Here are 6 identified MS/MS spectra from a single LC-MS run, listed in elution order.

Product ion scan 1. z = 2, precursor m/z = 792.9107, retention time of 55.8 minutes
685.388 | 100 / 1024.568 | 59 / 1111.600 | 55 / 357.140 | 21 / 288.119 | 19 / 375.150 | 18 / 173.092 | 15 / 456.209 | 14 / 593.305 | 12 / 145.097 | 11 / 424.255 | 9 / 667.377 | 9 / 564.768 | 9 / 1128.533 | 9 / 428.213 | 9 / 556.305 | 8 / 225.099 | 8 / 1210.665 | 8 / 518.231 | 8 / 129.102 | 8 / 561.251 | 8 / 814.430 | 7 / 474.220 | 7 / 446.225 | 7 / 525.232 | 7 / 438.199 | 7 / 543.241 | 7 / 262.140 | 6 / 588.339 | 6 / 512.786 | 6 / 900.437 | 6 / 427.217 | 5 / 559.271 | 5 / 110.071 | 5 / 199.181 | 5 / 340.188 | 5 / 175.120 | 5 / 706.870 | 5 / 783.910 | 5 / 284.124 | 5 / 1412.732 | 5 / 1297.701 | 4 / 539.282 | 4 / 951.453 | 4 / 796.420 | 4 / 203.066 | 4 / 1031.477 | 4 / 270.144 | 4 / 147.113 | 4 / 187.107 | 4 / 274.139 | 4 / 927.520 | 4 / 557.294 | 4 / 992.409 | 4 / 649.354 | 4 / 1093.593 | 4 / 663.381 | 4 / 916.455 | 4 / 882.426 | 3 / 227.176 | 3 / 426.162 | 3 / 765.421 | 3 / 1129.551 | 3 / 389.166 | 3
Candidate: TADSVSPLEPPTKDK (0.99)
Modifications: none
Formula: C68H113N17O26
Intensity explained: 78%
From protein: Synergin gamma (SYNRG, Q9UMZ2)
Order not shown by the fragments: T1-A2, P11-K13
Peak assignments:
685.388 | 100 <y6> / 1024.568 | 59 <y9> / 1111.600 | 55 <y10> / 357.140 | 21 <b4-H2O> / 288.119 | 19 <b3> / 375.150 | 18 <b4> / 173.092 | 15 <b2> / 456.209 | 14 <b5-H2O> / 593.305 | 12 <unknown> / 145.097 | 11 <a2> / 424.255 | 9 <internal PPTK> / 667.377 | 9 <y6-H2O> / 564.768 | 9 <unknown> / 1128.533 | 9 <unknown> / 428.213 | 9 <unknown> / 556.305 | 8 <y10²⁺> / 225.099 | 8 <unknown> / 1210.665 | 8 <y11> / 518.231 | 8 <unknown> / 129.102 | 8 <y1-H2O> / 561.251 | 8 <b6> / 814.430 | 7 <y7> / 474.220 | 7 <b5> / 446.225 | 7 <a5> / 525.232 | 7 <unknown> / 438.199 | 7 <unknown> / 543.241 | 7 <b6-H2O> / 262.140 | 6 <y2> / 588.339 | 6 <y5> / 512.786 | 6 <y9²⁺> / 900.437 | 6 <b9> / 427.217 | 5 <internal SPLE> / 559.271 | 5 <unknown> / 110.071 | 5 <unknown> / 199.181 | 5 <unknown> / 340.188 | 5 <internal PLE> / 175.120 | 5 <unknown> / 706.870 | 5 <y13²⁺> / 783.910 | 5 <precursor-H2O²⁺> / 284.124 | 5 <unknown> / 1412.732 | 5 <y13> / 1297.701 | 4 <y12> / 539.282 | 4 <internal PPTKD> / 951.453 | 4 <unknown> / 796.420 | 4 <y7-H2O> / 203.066 | 4 <internal DS> / 1031.477 | 4 <unknown> / 270.144 | 4 <unknown> / 147.113 | 4 <y1> / 187.107 | 4 <internal SV> / 274.139 | 4 <internal SVS> / 927.520 | 4 <y8> / 557.294 | 4 <unknown> / 992.409 | 4 <unknown> / 649.354 | 4 <y12²⁺> / 1093.593 | 4 <y10-H2O> / 663.381 | 4 <unknown> / 916.455 | 4 <unknown> / 882.426 | 3 <b9-H2O> / 227.176 | 3 <unknown> / 426.162 | 3 <unknown> / 765.421 | 3 <unknown> / 1129.551 | 3 <unknown> / 389.166 | 3 <internal DSVS>

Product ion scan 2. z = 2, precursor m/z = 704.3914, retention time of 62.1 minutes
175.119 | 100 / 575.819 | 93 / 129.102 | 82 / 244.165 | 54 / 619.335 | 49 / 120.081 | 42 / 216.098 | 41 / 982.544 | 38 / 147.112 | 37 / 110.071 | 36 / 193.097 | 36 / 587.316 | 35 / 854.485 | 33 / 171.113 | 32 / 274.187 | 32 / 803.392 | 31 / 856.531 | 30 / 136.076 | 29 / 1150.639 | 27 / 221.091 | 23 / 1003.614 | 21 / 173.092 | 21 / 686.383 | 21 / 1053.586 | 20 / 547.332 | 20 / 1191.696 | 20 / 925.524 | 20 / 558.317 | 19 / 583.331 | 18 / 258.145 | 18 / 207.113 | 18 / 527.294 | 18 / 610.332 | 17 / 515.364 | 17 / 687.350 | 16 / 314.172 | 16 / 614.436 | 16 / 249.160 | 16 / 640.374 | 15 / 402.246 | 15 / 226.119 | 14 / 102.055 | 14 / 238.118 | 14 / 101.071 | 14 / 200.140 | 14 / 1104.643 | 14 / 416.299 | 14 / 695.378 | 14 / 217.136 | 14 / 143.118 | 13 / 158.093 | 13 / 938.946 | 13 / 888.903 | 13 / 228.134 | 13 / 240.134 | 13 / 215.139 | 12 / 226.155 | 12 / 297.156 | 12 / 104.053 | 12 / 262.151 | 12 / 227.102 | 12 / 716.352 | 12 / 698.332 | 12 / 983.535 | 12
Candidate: VASPAGAGTLHALSR (0.99)
Modifications: none
Formula: C60H102N20O19
Intensity explained: 39%
From protein: Guanine nucleotide exchange protein SMCR8 (SMCR8, Q8TEV9)
Order not shown by the fragments: V1-A2, G8-L10, H11-L13
Peak assignments:
175.119 | 100 <y1> / 575.819 | 93 <y12²⁺> / 129.102 | 82 <unknown> / 244.165 | 54 <unknown> / 619.335 | 49 <y13²⁺> / 120.081 | 42 <unknown> / 216.098 | 41 <unknown> / 982.544 | 38 <y10> / 147.112 | 37 <unknown> / 110.071 | 36 <immonium H> / 193.097 | 36 <unknown> / 587.316 | 35 <unknown> / 854.485 | 33 <y8> / 171.113 | 32 <b2> / 274.187 | 32 <unknown> / 803.392 | 31 <unknown> / 856.531 | 30 <unknown> / 136.076 | 29 <unknown> / 1150.639 | 27 <y12> / 221.091 | 23 <unknown> / 1003.614 | 21 <unknown> / 173.092 | 21 <unknown> / 686.383 | 21 <unknown> / 1053.586 | 20 <y11> / 547.332 | 20 <unknown> / 1191.696 | 20 <unknown> / 925.524 | 20 <y9> / 558.317 | 19 <unknown> / 583.331 | 18 <y5> / 258.145 | 18 <b3> / 207.113 | 18 <unknown> / 527.294 | 18 <y11²⁺> / 610.332 | 17 <y13-H2O²⁺> / 515.364 | 17 <unknown> / 687.350 | 16 <unknown> / 314.172 | 16 <unknown> / 614.436 | 16 <unknown> / 249.160 | 16 <unknown> / 640.374 | 15 <unknown> / 402.246 | 15 <unknown> / 226.119 | 14 <internal PAG> / 102.055 | 14 <unknown> / 238.118 | 14 <unknown> / 101.071 | 14 <unknown> / 200.140 | 14 <unknown> / 1104.643 | 14 <unknown> / 416.299 | 14 <unknown> / 695.378 | 14 <precursor-H2O²⁺> / 217.136 | 14 <unknown> / 143.118 | 13 <a2> / 158.093 | 13 <y1-NH3> / 938.946 | 13 <unknown> / 888.903 | 13 <unknown> / 228.134 | 13 <unknown> / 240.134 | 13 <b3-H2O> / 215.139 | 12 <unknown> / 226.155 | 12 <unknown> / 297.156 | 12 <internal PAGA> / 104.053 | 12 <unknown> / 262.151 | 12 <y2> / 227.102 | 12 <unknown> / 716.352 | 12 <unknown> / 698.332 | 12 <unknown> / 983.535 | 12 <unknown>
Further peaks fit a co-eluting peptide: TNSTFNQVVLKR, charge 2, m/z 703.89; its peaks: b2 216.098, y3 416.299, y4 515.364, y5 614.436, y7 856.531

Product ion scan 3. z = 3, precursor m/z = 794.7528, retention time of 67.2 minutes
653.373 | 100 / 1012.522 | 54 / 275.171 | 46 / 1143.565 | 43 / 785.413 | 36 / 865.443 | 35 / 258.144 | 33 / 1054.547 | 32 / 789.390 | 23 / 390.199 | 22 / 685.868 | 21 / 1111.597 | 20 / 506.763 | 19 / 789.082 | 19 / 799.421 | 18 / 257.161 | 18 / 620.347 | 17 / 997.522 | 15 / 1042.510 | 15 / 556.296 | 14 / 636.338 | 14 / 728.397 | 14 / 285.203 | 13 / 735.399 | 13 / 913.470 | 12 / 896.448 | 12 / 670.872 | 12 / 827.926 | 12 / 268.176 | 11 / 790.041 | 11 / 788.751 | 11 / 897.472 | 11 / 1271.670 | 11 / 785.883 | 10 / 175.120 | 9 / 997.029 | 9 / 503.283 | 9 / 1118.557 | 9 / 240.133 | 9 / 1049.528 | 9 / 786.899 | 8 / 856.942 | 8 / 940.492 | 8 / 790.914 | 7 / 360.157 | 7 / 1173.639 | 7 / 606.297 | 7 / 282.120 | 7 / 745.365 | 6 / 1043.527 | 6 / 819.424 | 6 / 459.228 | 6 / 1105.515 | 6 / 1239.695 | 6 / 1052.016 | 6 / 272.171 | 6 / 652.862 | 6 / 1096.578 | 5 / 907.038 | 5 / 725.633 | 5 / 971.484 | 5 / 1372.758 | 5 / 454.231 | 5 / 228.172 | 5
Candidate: KRPVGDPFDVKTEQGPQIDQK (0.99)
Modifications: none
Formula: C104H168N30O34
Intensity explained: 83%
From protein: Retinaldehyde dehydrogenase 3 (ALDH1A3, P47895)
Order not shown by the fragments: K1-R2, P3-D6, P7-D9, P16-Q17
Peak assignments:
653.373 | 100 <b6> / 1012.522 | 54 <b9> / 275.171 | 46 <y2> / 1143.565 | 43 <y10> / 785.413 | 36 <y7> / 865.443 | 35 <y15²⁺> / 258.144 | 33 <y2-NH3> / 1054.547 | 32 <b19²⁺> / 789.390 | 23 <unknown> / 390.199 | 22 <y3> / 685.868 | 21 <y12²⁺> / 1111.597 | 20 <b10> / 506.763 | 19 <b9²⁺> / 789.082 | 19 <precursor-NH3³⁺> / 799.421 | 18 <b14²⁺> / 257.161 | 18 <y2-H2O> / 620.347 | 17 <b11²⁺> / 997.522 | 15 <b18²⁺+i> / 1042.510 | 15 <y9> / 556.296 | 14 <b10²⁺> / 636.338 | 14 <y11²⁺> / 728.397 | 14 <y6> / 285.203 | 13 <b2> / 735.399 | 13 <b13²⁺> / 913.470 | 12 <y8> / 896.448 | 12 <y8-NH3> / 670.872 | 12 <b12²⁺> / 827.926 | 12 <b15²⁺> / 268.176 | 11 <b2-NH3> / 790.041 | 11 <unknown> / 788.751 | 11 <precursor-H2O³⁺> / 897.472 | 11 <unknown> / 1271.670 | 11 <y11> / 785.883 | 10 <unknown> / 175.120 | 9 <unknown> / 997.029 | 9 <b18²⁺> / 503.283 | 9 <y4> / 1118.557 | 9 <b20²⁺> / 240.133 | 9 <unknown> / 1049.528 | 9 <y19²⁺> / 786.899 | 8 <unknown> / 856.942 | 8 <y15-NH3²⁺> / 940.492 | 8 <b17²⁺> / 790.914 | 7 <b14-NH3²⁺> / 360.157 | 7 <internal DPF> / 1173.639 | 7 <unknown> / 606.297 | 7 <unknown> / 282.120 | 7 <unknown> / 745.365 | 6 <unknown> / 1043.527 | 6 <unknown> / 819.424 | 6 <b15-NH3²⁺> / 459.228 | 6 <unknown> / 1105.515 | 6 <unknown> / 1239.695 | 6 <b11> / 1052.016 | 6 <unknown> / 272.171 | 6 <unknown> / 652.862 | 6 <unknown> / 1096.578 | 5 <unknown> / 907.038 | 5 <unknown> / 725.633 | 5 <unknown> / 971.484 | 5 <unknown> / 1372.758 | 5 <unknown> / 454.231 | 5 <internal PQID> / 228.172 | 5 <internal VK>

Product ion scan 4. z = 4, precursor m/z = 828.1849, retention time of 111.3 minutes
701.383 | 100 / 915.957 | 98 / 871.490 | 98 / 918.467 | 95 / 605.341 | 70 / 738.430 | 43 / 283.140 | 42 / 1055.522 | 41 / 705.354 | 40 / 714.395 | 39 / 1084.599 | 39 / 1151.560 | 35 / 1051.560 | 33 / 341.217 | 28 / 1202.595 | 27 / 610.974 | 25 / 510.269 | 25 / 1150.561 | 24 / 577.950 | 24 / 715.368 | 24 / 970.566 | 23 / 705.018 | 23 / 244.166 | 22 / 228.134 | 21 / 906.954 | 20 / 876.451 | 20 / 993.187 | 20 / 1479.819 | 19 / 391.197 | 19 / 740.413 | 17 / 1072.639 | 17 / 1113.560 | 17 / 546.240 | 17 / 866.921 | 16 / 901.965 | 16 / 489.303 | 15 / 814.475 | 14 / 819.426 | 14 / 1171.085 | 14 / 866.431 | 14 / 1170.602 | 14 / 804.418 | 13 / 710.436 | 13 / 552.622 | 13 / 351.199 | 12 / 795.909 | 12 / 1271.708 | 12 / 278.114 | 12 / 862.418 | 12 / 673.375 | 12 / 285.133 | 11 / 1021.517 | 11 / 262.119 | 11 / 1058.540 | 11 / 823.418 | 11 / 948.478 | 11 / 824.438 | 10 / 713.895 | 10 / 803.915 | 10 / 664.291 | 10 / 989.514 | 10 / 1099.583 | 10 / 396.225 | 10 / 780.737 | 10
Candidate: HSPSHPVGPKPHLDNMVPNALNVGLPDLQTK (0.90)
Modifications: none
Formula: C146H233N43O43S
Intensity explained: 47%
From protein: Trinucleotide repeat-containing gene 6B protein (TNRC6B, Q9UPQ9)
Order not shown by the fragments: H1-H5, P6-M16, P18-N19, P26-D27, L28-K31
Peak assignments:
701.383 | 100 <y6> / 915.957 | 98 <b17²⁺> / 871.490 | 98 <y8> / 918.467 | 95 <unknown> / 605.341 | 70 <unknown> / 738.430 | 43 <unknown> / 283.140 | 42 <internal PNA> / 1055.522 | 41 <unknown> / 705.354 | 40 <b20³⁺+i> / 714.395 | 39 <unknown> / 1084.599 | 39 <y10> / 1151.560 | 35 <unknown> / 1051.560 | 33 <unknown> / 341.217 | 28 <unknown> / 1202.595 | 27 <unknown> / 610.974 | 25 <b17³⁺> / 510.269 | 25 <internal PNALN> / 1150.561 | 24 <unknown> / 577.950 | 24 <b16³⁺> / 715.368 | 24 <unknown> / 970.566 | 23 <y9> / 705.018 | 23 <b20³⁺> / 244.166 | 22 <unknown> / 228.134 | 21 <unknown> / 906.954 | 20 <b17-H2O²⁺> / 876.451 | 20 <unknown> / 993.187 | 20 <unknown> / 1479.819 | 19 <y14> / 391.197 | 19 <b8-H2O²⁺> / 740.413 | 17 <y14²⁺> / 1072.639 | 17 <unknown> / 1113.560 | 17 <b21²⁺> / 546.240 | 17 <b5> / 866.921 | 16 <unknown> / 901.965 | 16 <unknown> / 489.303 | 15 <y4> / 814.475 | 14 <y7> / 819.426 | 14 <unknown> / 1171.085 | 14 <unknown> / 866.431 | 14 <b16²⁺> / 1170.602 | 14 <b22²⁺> / 804.418 | 13 <unknown> / 710.436 | 13 <unknown> / 552.622 | 13 <unknown> / 351.199 | 12 <y6²⁺> / 795.909 | 12 <unknown> / 1271.708 | 12 <unknown> / 278.114 | 12 <unknown> / 862.418 | 12 <unknown> / 673.375 | 12 <unknown> / 285.133 | 11 <unknown> / 1021.517 | 11 <b19²⁺> / 262.119 | 11 <unknown> / 1058.540 | 11 <unknown> / 823.418 | 11 <unknown> / 948.478 | 11 <unknown> / 824.438 | 10 <unknown> / 713.895 | 10 <unknown> / 803.915 | 10 <unknown> / 664.291 | 10 <unknown> / 989.514 | 10 <unknown> / 1099.583 | 10 <unknown> / 396.225 | 10 <internal PNAL> / 780.737 | 10 <b22³⁺>

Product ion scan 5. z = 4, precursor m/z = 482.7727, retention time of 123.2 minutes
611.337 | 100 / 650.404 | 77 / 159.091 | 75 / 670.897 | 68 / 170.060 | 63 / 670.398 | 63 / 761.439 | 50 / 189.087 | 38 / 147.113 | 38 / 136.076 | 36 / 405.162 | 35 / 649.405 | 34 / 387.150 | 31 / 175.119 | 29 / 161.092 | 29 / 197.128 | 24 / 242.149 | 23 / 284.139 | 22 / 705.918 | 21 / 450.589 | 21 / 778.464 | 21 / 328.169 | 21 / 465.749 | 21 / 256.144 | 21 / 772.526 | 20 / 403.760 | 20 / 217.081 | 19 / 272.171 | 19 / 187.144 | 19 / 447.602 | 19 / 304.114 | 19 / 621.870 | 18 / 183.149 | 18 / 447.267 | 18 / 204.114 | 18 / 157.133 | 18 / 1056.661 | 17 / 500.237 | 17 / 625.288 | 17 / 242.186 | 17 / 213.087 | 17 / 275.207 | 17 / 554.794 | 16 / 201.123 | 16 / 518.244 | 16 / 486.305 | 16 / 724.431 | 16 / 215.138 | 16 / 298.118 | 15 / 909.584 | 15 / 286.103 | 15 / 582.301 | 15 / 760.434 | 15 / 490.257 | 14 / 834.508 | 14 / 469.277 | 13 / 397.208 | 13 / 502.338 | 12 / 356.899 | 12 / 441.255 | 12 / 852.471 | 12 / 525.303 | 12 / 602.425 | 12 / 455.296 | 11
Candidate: TSDTIAPWFHGILTLKK (0.99)
Modifications: none
Formula: C91H142N22O24
Intensity explained: 39%
From protein: SH2 domain-containing protein 4A (SH2D4A, Q9H788)
Order not shown by the fragments: T1-S2, G11-I12, L13-L15
Peak assignments:
611.337 | 100 <unknown> / 650.404 | 77 <unknown> / 159.091 | 75 <immonium W> / 670.897 | 68 <y11²⁺+i> / 170.060 | 63 <unknown> / 670.398 | 63 <y11²⁺> / 761.439 | 50 <unknown> / 189.087 | 38 <b2> / 147.113 | 38 <y1> / 136.076 | 36 <unknown> / 405.162 | 35 <b4> / 649.405 | 34 <unknown> / 387.150 | 31 <b4-H2O> / 175.119 | 29 <unknown> / 161.092 | 29 <a2> / 197.128 | 24 <unknown> / 242.149 | 23 <unknown> / 284.139 | 22 <unknown> / 705.918 | 21 <y12²⁺> / 450.589 | 21 <unknown> / 778.464 | 21 <unknown> / 328.169 | 21 <unknown> / 465.749 | 21 <unknown> / 256.144 | 21 <unknown> / 772.526 | 20 <y7> / 403.760 | 20 <unknown> / 217.081 | 19 <unknown> / 272.171 | 19 <unknown> / 187.144 | 19 <unknown> / 447.602 | 19 <y11³⁺+i> / 304.114 | 19 <b3> / 621.870 | 18 <y10²⁺> / 183.149 | 18 <unknown> / 447.267 | 18 <y11³⁺> / 204.114 | 18 <unknown> / 157.133 | 18 <unknown> / 1056.661 | 17 <y9> / 500.237 | 17 <b5-H2O> / 625.288 | 17 <internal PWFHG> / 242.186 | 17 <unknown> / 213.087 | 17 <unknown> / 275.207 | 17 <y2> / 554.794 | 16 <unknown> / 201.123 | 16 <unknown> / 518.244 | 16 <b5> / 486.305 | 16 <unknown> / 724.431 | 16 <unknown> / 215.138 | 16 <unknown> / 298.118 | 15 <unknown> / 909.584 | 15 <y8> / 286.103 | 15 <b3-H2O> / 582.301 | 15 <unknown> / 760.434 | 15 <unknown> / 490.257 | 14 <unknown> / 834.508 | 14 <unknown> / 469.277 | 13 <unknown> / 397.208 | 13 <unknown> / 502.338 | 12 <unknown> / 356.899 | 12 <unknown> / 441.255 | 12 <unknown> / 852.471 | 12 <unknown> / 525.303 | 12 <unknown> / 602.425 | 12 <y5> / 455.296 | 11 <y8²⁺>

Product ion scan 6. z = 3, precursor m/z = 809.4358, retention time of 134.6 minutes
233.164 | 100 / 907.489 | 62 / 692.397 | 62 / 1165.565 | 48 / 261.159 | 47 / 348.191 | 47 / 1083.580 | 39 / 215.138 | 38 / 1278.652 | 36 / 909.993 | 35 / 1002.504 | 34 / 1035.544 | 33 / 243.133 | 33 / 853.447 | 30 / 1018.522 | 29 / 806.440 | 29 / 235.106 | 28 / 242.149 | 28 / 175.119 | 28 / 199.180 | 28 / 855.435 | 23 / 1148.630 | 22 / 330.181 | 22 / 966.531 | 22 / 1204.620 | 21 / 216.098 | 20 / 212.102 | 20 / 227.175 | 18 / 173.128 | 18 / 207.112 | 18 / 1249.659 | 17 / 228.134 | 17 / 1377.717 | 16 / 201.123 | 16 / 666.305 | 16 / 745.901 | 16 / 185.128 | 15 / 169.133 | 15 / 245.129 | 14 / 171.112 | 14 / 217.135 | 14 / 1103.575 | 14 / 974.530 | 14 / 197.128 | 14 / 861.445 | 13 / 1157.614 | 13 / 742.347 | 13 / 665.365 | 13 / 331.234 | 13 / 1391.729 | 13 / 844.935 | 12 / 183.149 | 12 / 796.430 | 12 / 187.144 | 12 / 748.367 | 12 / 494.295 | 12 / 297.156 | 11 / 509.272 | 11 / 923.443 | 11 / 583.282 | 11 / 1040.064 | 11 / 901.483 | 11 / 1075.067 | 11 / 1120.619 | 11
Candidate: IFSFLLNTLQENVNKYQQVK (0.90)
Modifications: none
Formula: C112H176N28O32
Intensity explained: 39%
From protein: Exportin-5 (XPO5, Q9HAV4)
Order not shown by the fragments: I1-F2, N12-V13, N14-K15, Y16-K20
Peak assignments:
233.164 | 100 <a2> / 907.489 | 62 <y7> / 692.397 | 62 <unknown> / 1165.565 | 48 <unknown> / 261.159 | 47 <b2> / 348.191 | 47 <b3> / 1083.580 | 39 <y18²⁺> / 215.138 | 38 <unknown> / 1278.652 | 36 <unknown> / 909.993 | 35 <y15²⁺> / 1002.504 | 34 <unknown> / 1035.544 | 33 <unknown> / 243.133 | 33 <unknown> / 853.447 | 30 <y14²⁺> / 1018.522 | 29 <b17-NH3²⁺> / 806.440 | 29 <unknown> / 235.106 | 28 <unknown> / 242.149 | 28 <unknown> / 175.119 | 28 <unknown> / 199.180 | 28 <unknown> / 855.435 | 23 <unknown> / 1148.630 | 22 <unknown> / 330.181 | 22 <b3-H2O> / 966.531 | 22 <y16²⁺> / 1204.620 | 21 <unknown> / 216.098 | 20 <unknown> / 212.102 | 20 <unknown> / 227.175 | 18 <unknown> / 173.128 | 18 <unknown> / 207.112 | 18 <unknown> / 1249.659 | 17 <y10> / 228.134 | 17 <unknown> / 1377.717 | 16 <y11> / 201.123 | 16 <unknown> / 666.305 | 16 <unknown> / 745.901 | 16 <y12²⁺> / 185.128 | 15 <unknown> / 169.133 | 15 <unknown> / 245.129 | 14 <unknown> / 171.112 | 14 <unknown> / 217.135 | 14 <unknown> / 1103.575 | 14 <y9-NH3> / 974.530 | 14 <unknown> / 197.128 | 14 <unknown> / 861.445 | 13 <unknown> / 1157.614 | 13 <unknown> / 742.347 | 13 <unknown> / 665.365 | 13 <y5> / 331.234 | 13 <unknown> / 1391.729 | 13 <unknown> / 844.935 | 12 <y14-NH3²⁺> / 183.149 | 12 <unknown> / 796.430 | 12 <y13²⁺> / 187.144 | 12 <unknown> / 748.367 | 12 <unknown> / 494.295 | 12 <unknown> / 297.156 | 11 <unknown> / 509.272 | 11 <unknown> / 923.443 | 11 <unknown> / 583.282 | 11 <unknown> / 1040.064 | 11 <y17²⁺> / 901.483 | 11 <y15-NH3²⁺> / 1075.067 | 11 <y18-NH3²⁺> / 1120.619 | 11 <y9>
Further peaks fit a co-eluting peptide: LEAYQHLFYLLQTNPTYLAK, charge 3, m/z 809.43; its peaks: b2 243.133, y3 331.234, y4 494.295, y6 692.397, b6 742.347, y7 806.440, b7 855.435, b8 1002.504, y9 1035.544, y10 1148.630, b9 1165.565, b10 1278.652, b11 1391.729

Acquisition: Organisms in this study: Homo sapiens and Mus musculus. The proteins underwent trypsin digestion. Spectra were acquired on Q Exactive.